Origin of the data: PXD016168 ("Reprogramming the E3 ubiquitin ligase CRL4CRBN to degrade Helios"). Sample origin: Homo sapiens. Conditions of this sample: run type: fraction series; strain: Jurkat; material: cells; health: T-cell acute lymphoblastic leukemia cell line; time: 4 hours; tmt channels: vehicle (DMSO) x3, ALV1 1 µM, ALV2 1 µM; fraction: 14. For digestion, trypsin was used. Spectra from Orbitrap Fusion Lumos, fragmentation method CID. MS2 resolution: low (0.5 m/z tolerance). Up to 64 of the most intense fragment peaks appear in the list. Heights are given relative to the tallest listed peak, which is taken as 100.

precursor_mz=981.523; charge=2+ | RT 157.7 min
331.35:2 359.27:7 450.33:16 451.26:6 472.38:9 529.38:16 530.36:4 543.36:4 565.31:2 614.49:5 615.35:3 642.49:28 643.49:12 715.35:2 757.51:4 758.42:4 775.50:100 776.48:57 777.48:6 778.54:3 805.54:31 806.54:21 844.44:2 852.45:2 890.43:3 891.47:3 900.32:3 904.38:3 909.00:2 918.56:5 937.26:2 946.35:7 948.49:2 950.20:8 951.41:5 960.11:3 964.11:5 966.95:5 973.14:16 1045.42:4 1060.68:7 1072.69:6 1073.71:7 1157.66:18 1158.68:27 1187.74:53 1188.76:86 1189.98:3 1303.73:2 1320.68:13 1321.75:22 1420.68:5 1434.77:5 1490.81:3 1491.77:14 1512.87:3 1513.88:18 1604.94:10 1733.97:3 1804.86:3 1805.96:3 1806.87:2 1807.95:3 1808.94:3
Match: (+229.16)-ELGIYPAVDPLDSTSR, high
PTMs: a TMT 6/10/11-plex tag on the N-terminus | Elemental formula: C84[13C]4H141N20[15N]O29 | Intensity explained: 58% | Bond coverage: 10 of 15 | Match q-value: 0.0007 | Peptide ends: one end was not made by the enzyme | Residues the ladder does not order: A7-V8, P10-L11, S13-R16
Fragment assignments: y4 450.33, y5 565.31, y7 775.50, y8 890.43, y10 1060.68, y11 1157.66, y12 1320.68, y14 1490.81, b1 359.27, b2 472.38, b3 529.38, b4 642.49, b5 805.54, b8 1072.69, b9 1187.74, b12 1512.87, y7-18 757.51, y12-17 1303.73, a1 331.35, a4 614.49, y4+i 451.26, b3+i 530.36, b4+i 643.49, y7+i 776.48, b5+i 806.54